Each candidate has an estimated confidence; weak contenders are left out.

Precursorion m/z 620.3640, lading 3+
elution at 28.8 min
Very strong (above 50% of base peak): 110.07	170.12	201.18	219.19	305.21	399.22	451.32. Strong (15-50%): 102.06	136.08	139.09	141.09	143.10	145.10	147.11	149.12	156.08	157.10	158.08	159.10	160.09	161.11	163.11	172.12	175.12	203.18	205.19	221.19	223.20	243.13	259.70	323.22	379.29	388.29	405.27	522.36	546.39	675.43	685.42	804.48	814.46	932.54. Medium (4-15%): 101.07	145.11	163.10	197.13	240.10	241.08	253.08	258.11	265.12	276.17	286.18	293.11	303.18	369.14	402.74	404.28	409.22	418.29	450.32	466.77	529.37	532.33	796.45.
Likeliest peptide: K[iTRAQ8plex]LEEQIEYAK[iTRAQ8plex]
Estimated confidence: probable
Also possible: [iTRAQ8plex]-KLEEQIEYAK[iTRAQ8plex] - unlikely
The doubt is over which residue is modified.
Modified residues: an iTRAQ 8-plex tag on K1 and an iTRAQ 8-plex tag on K10; Molecular formula: C70[13C]14H139N19[15N]2O25; Calculated mass: 1858.0661 Da; Share of listed intensity explained: 29%; Species: Penaeus vannamei; Precursor neutral mass: 1858.070 Da; Order not shown by the fragments: K1-L2
Annotation (best match):
  101.07 imm. Q
  102.06 imm. E
  136.08 imm. Y
  399.22 y4-NH3²⁺
  402.74 b4²⁺
  451.32 y1
  466.77 b5²⁺
  522.36 y2
  529.37 b2-NH3
  546.39 b2
  675.43 b3
  685.42 y3
  796.45 y4-H2O
  804.48 b4
  814.46 y4
  932.54 b5

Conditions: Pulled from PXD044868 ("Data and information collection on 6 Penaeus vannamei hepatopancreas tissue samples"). The sample was sourced from Penaeus vannamei. Protein cleavage by trypsin. Recorded on Q Exactive HF.